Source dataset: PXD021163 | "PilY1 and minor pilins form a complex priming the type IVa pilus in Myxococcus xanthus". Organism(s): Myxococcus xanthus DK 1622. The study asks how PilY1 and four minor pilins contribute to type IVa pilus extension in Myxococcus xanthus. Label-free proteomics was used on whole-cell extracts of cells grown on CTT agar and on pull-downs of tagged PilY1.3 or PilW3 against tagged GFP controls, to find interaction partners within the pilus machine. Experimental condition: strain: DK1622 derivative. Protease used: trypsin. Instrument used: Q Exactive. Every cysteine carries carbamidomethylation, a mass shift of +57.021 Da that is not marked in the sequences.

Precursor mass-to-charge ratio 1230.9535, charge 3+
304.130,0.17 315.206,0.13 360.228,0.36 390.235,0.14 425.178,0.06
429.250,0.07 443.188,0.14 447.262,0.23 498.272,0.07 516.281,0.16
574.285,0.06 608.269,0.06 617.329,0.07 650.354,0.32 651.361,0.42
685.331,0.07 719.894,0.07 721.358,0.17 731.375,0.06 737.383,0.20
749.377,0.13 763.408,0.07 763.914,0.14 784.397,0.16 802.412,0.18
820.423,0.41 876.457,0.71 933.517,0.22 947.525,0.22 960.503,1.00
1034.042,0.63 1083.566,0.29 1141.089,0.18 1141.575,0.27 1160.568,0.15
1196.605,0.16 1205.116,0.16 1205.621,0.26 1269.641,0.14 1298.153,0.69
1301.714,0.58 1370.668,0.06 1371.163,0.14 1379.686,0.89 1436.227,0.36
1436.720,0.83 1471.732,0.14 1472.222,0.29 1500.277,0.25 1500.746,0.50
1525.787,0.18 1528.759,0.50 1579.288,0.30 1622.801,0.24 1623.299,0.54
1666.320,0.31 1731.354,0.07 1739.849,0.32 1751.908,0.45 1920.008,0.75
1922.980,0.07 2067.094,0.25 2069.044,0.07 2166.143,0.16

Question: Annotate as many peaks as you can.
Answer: [(315.21, "y3-H2O+"), (360.23, "b3+"), (390.24, "y4+"), (429.25, "b4-H2O+"), (447.26, "b4+"), (516.28, "b5-H2O+"), (617.33, "b6-H2O+"), (650.35, "y6+"), (651.36, "y12++"), (719.89, "y13++"), (731.38, "b8-H2O+"), (737.38, "y7+"), (749.38, "b8+"), (763.41, "y14++"), (802.41, "b9-H2O+"), (820.42, "b9+"), (876.46, "y16++"), (933.52, "b10+"), (947.53, "y9+"), (960.50, "y18++"), (1034.04, "y19++"), (1083.57, "y20++"), (1141.09, "y21++"), (1196.61, "y22-NH3++"), (1205.12, "y22++"), (1205.62, "y22++ 13C"), (1269.64, "y23++"), (1298.15, "y24++"), (1301.71, "y12+"), (1370.67, "y25-H2O++"), (1371.16, "y25-NH3++"), (1379.69, "y25++"), (1436.23, "y26++"), (1436.72, "y26++ 13C"), (1471.73, "y27++"), (1472.22, "y27++ 13C"), (1500.28, "y28++"), (1528.76, "y29++"), (1579.29, "y30++"), (1622.80, "y31++"), (1623.30, "y31++ 13C"), (1666.32, "y32++"), (1731.35, "y33-NH3++"), (1739.85, "y33++"), (1751.91, "y16+"), (1920.01, "y18+"), (2067.09, "y19+"), (2166.14, "y20+")]

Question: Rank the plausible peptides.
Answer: VIFSSTGGAIYGEQDVFPAPESHPTRPISPYGVSK (high, 99%)

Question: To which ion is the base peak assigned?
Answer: m/z 960.503 corresponds to y18++, i.e. the last 18 residues (PAPESHPTRPISPYGVSK), charge 2+.